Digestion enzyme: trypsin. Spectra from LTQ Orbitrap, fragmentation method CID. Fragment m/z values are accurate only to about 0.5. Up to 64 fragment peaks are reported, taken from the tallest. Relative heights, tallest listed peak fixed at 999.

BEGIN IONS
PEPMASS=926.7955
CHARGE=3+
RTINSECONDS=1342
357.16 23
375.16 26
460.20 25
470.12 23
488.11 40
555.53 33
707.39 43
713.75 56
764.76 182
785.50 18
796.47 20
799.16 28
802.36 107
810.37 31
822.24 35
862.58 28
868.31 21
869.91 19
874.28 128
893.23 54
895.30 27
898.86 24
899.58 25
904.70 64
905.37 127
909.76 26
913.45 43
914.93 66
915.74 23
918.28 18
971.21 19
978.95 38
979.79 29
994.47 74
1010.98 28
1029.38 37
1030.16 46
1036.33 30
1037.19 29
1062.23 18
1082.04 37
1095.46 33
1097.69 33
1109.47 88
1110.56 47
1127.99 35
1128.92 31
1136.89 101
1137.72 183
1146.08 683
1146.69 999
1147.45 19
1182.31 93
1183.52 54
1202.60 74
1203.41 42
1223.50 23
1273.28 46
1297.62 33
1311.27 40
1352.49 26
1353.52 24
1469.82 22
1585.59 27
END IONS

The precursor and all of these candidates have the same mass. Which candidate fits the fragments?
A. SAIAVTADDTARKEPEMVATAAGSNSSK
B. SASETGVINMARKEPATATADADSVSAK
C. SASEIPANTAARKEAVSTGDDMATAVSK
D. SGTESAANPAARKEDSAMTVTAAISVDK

The peptide is SASEIPANTAARKEAVSTGDDMATAVSK (C). Matched b and y ions stand at 6 for A, 6 for B, 21 for C and 4 for D.

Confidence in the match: high
Fragment matches: 707.39 y7, 822.24 y8, 994.47 y10, 1095.46 y11, 1182.31 y12, 1352.49 y14, 1097.69 y22++, 1146.08 y23++, 764.76 y23+++, 1202.60 y24++, 802.36 y24+++, 375.16 b4, 488.11 b5, 1297.62 b13, 713.75 b14++, 799.16 b16++, 978.95 b20++, 1137.72 b23++, 1223.50 b25++, 1273.28 b26++, 357.16 b4-H2O, 470.12 b5-H2O, 874.28 y26+++ or y17-H2O++, 1353.52 y14 iso1